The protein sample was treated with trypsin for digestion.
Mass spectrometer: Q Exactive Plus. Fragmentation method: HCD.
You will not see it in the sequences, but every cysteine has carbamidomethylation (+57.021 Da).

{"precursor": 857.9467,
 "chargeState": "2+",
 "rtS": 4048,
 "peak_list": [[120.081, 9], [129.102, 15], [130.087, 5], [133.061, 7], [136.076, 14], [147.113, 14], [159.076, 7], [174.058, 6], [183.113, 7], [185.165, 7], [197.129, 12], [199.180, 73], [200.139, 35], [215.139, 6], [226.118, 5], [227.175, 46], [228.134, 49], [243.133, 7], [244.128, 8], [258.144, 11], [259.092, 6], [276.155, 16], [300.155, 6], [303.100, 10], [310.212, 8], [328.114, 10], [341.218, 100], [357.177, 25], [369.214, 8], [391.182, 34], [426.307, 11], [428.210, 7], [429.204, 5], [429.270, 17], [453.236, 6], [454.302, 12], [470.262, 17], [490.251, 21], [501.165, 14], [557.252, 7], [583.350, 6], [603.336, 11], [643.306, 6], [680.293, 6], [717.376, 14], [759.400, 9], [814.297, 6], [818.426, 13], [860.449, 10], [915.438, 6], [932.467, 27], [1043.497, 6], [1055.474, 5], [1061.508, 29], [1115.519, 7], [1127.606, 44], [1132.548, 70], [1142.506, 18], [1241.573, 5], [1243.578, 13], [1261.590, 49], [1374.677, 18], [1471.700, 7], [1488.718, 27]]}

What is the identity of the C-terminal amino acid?
K = lysine.

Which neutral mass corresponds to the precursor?
In daltons, 1713.879, from (m/z − 1.00728) × 2.

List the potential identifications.
IINLEAENTNLVDEK
Estimated probability: 0.99

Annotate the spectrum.
129.102 y1-H2O, 130.087 y1-NH3, 147.113 y1, 199.180 a2, 200.139 int IN-CO, 215.139 int LE-CO, 227.175 b2, 228.134 int IN, 243.133 int LE, 258.144 y2-H2O, 276.155 y2, 341.218 b3, 357.177 int NLE, 391.182 y3, 426.307 a4, 454.302 b4, 470.262 int INLE, 490.251 y4, 583.350 b5, 603.336 y5, 717.376 y6, 818.426 y7, 915.438 y8-NH3, 932.467 y8, 1043.497 y9-H2O, 1061.508 y9, 1115.519 y10-NH3, 1132.548 y10, 1243.578 y11-H2O, 1261.590 y11, 1374.677 y12, 1471.700 y13-NH3, 1488.718 y13

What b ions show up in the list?
b2, b3, b4 and b5.